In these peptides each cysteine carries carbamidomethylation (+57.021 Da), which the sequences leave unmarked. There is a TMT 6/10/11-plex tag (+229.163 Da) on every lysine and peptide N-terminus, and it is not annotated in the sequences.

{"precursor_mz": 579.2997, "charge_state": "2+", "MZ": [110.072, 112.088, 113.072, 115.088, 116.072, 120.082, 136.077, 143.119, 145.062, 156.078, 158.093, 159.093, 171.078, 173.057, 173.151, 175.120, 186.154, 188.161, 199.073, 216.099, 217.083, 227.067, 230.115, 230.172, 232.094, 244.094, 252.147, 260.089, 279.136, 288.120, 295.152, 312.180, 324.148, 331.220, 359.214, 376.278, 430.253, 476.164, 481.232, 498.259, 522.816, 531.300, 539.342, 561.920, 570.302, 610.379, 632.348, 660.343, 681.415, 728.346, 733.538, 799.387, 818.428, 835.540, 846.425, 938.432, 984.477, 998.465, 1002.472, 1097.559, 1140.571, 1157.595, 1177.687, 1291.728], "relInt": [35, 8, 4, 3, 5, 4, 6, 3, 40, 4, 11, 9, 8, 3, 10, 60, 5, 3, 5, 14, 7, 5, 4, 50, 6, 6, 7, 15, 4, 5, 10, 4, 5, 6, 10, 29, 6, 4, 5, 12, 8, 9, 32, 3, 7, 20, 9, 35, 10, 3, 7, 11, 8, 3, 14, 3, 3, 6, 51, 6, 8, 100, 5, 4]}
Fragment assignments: 175.120 is y1 +R, 312.180 is y2 +H, 498.259 is y3 +W, 728.346 is y5 +TE, 799.387 is y6 +A, 359.214 is b1 +E, 430.253 is b2 +A, 531.300 is b3 +T, 660.343 is b4 +E, 846.425 is b5 +W, 158.093 is y1-NH3, 295.152 is y2-NH3, 481.232 is y3-NH3, 331.220 is a1, 632.348 is a4, 818.428 is a5, 570.302 is prec-H2O++, 1157.595 is prec, 110.072 is imm. H, 112.088 is imm. R-NH3, 159.093 is imm. W, 230.172 is whole tag
Sequences that fit:
- EATEWHR: 98%
PTMs: only the fixed ones | Precursor error: +1.8 ppm | Source protein: Single-stranded DNA-binding protein (ssb, P59927) | Stretches of unproven order: none

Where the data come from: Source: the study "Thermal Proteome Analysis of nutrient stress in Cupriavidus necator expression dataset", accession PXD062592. Taxon: Cupriavidus necator H16. Conditions of this sample: strain: H16; material: cells. Digestion of the proteins employed trypsin. Analysis was carried out on Q Exactive. Fragments with a clear isotope pattern were recalculated as singly charged ions.